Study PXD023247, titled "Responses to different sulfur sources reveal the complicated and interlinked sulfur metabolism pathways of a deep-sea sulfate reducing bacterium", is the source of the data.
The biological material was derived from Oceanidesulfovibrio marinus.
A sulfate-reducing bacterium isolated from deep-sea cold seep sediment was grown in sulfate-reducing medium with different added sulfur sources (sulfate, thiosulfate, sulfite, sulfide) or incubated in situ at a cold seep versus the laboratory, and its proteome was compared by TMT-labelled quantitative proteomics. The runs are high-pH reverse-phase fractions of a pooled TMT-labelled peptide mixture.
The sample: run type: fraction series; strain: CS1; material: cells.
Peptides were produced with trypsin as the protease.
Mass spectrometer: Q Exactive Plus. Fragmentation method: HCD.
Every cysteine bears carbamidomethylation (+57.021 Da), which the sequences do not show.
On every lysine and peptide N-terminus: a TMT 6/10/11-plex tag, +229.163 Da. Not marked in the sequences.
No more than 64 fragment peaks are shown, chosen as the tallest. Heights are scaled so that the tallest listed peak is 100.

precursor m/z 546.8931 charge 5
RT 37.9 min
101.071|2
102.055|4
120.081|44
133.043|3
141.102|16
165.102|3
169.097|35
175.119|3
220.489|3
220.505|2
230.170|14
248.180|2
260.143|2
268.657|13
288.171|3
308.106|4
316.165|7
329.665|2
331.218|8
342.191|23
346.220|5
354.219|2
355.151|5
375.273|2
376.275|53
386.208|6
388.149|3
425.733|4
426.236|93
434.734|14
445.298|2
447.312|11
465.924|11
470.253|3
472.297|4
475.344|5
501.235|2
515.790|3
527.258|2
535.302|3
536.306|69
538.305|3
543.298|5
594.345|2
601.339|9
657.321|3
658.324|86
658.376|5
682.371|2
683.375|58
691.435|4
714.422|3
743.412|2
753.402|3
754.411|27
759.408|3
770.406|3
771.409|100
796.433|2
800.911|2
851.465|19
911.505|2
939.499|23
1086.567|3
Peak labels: y1 +K (376.275), y2 +V (475.344), b2 +EI (472.297), b3 +E (601.339), b4 +L (714.422), b7^2 +EDK (658.376), b9^2 +FE (796.433), a1 (331.218), Q immonium (101.071), E immonium (102.055), F immonium (120.081), whole tag (230.170)
Ranking:
1) EIELEDKFENM[Oxidation]GAQM[Oxidation]VK	0.90
Mass error: +2.4 ppm; Explained intensity: 18%; Backbone bonds with an ion: 7 of 16; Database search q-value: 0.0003; Source protein: Chaperonin GroEL (groL, A0A6P1ZMB9); Location: 58-74; Precursor neutral mass: 2729.429 Da; Stretches of unproven order: E1-I2, E5-K7, F8-E9, N10-M15